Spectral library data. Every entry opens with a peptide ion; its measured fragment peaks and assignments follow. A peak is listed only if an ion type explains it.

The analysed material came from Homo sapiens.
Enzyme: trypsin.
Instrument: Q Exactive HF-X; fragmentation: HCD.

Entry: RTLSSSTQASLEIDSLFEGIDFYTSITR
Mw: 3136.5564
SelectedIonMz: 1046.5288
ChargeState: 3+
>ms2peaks
1172.591|1.00 "y_10"
1002.488|0.83 "y_8"
1448.698|0.70 "y_12"
1301.633|0.57 "y_11"
1261.632|0.49 "b_12"
887.458|0.43 "y_7"
932.480|0.36 "b_9"
740.390|0.34 "y_6"
631.323|0.33 "b_12 2+"
1132.591|0.32 "b_11"
577.329|0.28 "y_5"
1019.508|0.27 "b_10"
1115.569|0.24 "y_9"
861.440|0.23 "b_8"
476.283|0.23 "y_4"
779.884|0.19 "b_15-H2O 2+"
276.165|0.18 "y_2"
501.255|0.16 "b_10-H2O 2+"
558.289|0.16 "y_9 2+"
557.795|0.16 "b_11-H2O 2+"
1374.722|0.15 "b_13"
1689.847|0.14 "b_16"
1001.495|0.13 "b_10-H2O"
1489.743|0.13 "b_14"
243.134|0.12 "internal LE"
298.138|0.12 "internal IDS-H2O"
277.118|0.11 "internal FE"
788.894|0.11 "b_15 2+"
1763.840|0.11 "y_15"
687.867|0.10 "b_13 2+"
330.165|0.10 "internal SLE"
622.314|0.10 "b_12-H2O 2+"
316.149|0.09 "internal IDS"
836.423|0.09 "b_16-H2O 2+"
389.250|0.09 "y_3"
Confidence in the match: 99%

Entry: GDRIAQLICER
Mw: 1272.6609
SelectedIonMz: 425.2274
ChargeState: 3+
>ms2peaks
407.170|1.00 "y_3"
520.254|0.74 "y_4"
175.119|0.52 "y_1"
641.337|0.47 "b_6"
633.338|0.32 "y_5"
101.071|0.23 "immonium Q"
754.419|0.22 "b_7"
513.278|0.18 "b_5"
726.425|0.15 "a_7"
390.144|0.12 "y_3-NH3"
737.388|0.10 "b_7-NH3"
329.156|0.10 "b_3"
613.343|0.09 "a_6"
158.093|0.09 "y_1-NH3"
485.282|0.08 "a_5"
312.659|0.08 "b_6-NH3 2+"
442.238|0.07 "b_4"
112.087|0.07 "immonium R-NH3"
Confidence in the match: 99%

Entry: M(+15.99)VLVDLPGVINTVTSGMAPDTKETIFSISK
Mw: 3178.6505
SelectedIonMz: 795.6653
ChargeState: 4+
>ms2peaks
906.955|1.00 "y_17 2+"
219.117|0.70 "a_2"
360.194|0.67 "b_3"
247.110|0.62 "b_2"
1365.720|0.55 "y_12"
687.373|0.44 "b_6"
940.513|0.43 "b_9"
683.368|0.41 "y_12 2+"
841.442|0.38 "b_8"
234.144|0.35 "y_2"
956.486|0.30 "y_18 2+"
856.421|0.30 "y_16 2+"
574.288|0.25 "b_5"
812.905|0.23 "y_15 2+"
718.880|0.22 "y_13 2+"
1064.020|0.20 "y_20 2+"
924.491|0.20 "y_8"
1055.526|0.19 "y_20-NH3 2+"
254.149|0.19 "internal PGV"
1007.004|0.19 "y_19 2+"
228.134|0.18 "internal IN"
582.321|0.16 "internal PGVINT"
Confidence in the match: 90%